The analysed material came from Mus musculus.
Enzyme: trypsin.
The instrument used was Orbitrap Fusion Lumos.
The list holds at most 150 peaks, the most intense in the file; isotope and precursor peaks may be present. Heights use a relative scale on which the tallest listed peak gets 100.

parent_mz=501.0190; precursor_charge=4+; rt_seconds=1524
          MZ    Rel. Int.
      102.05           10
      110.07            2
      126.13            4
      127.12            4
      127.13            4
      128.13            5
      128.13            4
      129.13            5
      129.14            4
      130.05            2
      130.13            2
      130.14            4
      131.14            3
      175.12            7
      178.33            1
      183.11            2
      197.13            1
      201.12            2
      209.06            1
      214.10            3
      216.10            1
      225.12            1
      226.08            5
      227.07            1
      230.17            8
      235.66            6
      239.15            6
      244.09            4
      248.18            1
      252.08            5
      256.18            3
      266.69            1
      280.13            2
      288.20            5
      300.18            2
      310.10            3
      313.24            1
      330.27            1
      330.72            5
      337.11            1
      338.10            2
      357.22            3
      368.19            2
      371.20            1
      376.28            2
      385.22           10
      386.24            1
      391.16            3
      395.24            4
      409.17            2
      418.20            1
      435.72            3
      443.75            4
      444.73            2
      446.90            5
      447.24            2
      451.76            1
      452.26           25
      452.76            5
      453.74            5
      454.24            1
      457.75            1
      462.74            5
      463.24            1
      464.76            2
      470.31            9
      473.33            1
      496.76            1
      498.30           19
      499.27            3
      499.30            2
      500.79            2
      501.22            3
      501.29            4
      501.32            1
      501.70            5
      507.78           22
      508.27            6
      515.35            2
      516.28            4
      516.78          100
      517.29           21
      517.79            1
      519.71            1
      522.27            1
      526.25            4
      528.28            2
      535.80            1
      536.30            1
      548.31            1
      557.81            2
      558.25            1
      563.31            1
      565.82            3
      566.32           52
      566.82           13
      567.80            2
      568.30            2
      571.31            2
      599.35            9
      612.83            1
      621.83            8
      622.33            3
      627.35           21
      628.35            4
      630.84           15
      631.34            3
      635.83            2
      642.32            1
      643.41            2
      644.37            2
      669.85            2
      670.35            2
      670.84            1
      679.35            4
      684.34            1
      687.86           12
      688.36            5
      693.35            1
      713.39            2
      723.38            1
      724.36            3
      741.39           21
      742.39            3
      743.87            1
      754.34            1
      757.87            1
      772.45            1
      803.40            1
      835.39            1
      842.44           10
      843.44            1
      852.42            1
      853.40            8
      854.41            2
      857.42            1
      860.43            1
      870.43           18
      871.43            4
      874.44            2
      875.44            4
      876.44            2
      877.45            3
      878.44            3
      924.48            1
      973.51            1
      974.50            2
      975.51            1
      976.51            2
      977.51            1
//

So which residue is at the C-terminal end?
R (arginine).

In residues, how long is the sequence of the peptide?
Residues: 14.

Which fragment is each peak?
175.12 [y1] | 266.69 [y2++] | 330.72 [y3++] | 395.24 [y4++] | 452.26 [y5++] | 516.78 [y6++] | 566.32 [y7++] | 630.84 [y8++] | 687.86 [y9++] | 256.18 [b2] | 385.22 [b3] | 498.30 [b4] | 627.35 [b5] | 741.39 [b6] | 371.20 [b6++] | 870.43 [b7] | 435.72 [b7++] | 515.35 [y2-NH3] | 643.41 [y3-NH3] | 772.45 [y4-NH3] | 386.24 [y4-H2O++] | 443.75 [y5-NH3++] | 507.78 [y6-H2O++] | 557.81 [y7-NH3++] | 621.83 [y8-H2O++] | 679.35 [y9-NH3++] | 743.87 [y10-NH3++] | 239.15 [b2-NH3] | 368.19 [b3-NH3] | 723.38 [b6-H2O] | 724.36 [b6-NH3] | 852.42 [b7-H2O] | 853.40 [b7-NH3] | 357.22 [a3] | 470.31 [a4] | 599.35 [a5] | 713.39 [a6] | 842.44 [a7] | 496.76 [precursor-NH3++++] | 216.10 [int EN-CO] | 226.08 [int EN-H2O] | 244.09 [int EN] | 528.28 [int RELE] | 102.05 [immonium E] | 230.17 [cleaved tag] | 126.13 [reporter ion] | 127.12 [reporter ion] | 127.13 [reporter ion] | 128.13 [reporter ion] | 128.13 [reporter ion] | 129.13 [reporter ion] | 129.14 [reporter ion] | 130.13 [reporter ion] | 130.14 [reporter ion] | 131.14 [reporter ion] | 452.76 [y5++ M+1] | 499.30 [b4 M+1] | 517.29 [y6++ M+1] | 517.79 [y6++ M+2] | 566.82 [y7++ M+1] | 622.33 [y8-H2O++ M+1] | 628.35 [b5 M+1] | 631.34 [y8++ M+1] | 688.36 [y9++ M+1] | 742.39 [b6 M+1] | 843.44 [a7 M+1] | 854.41 [b7-NH3 M+1] | 871.43 [b7 M+1]

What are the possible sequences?
VRELENEVENEQK[+229.1629]R
Est. probability: 0.99

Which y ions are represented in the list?
y1, y2, y3, y4, y5, y6, y7, y8 and y9.

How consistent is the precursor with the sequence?
The deviation from the calculated m/z of 501.0195 is -1.0 ppm.

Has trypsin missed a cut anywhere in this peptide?
Number missed: 2, directly after R2 and K13.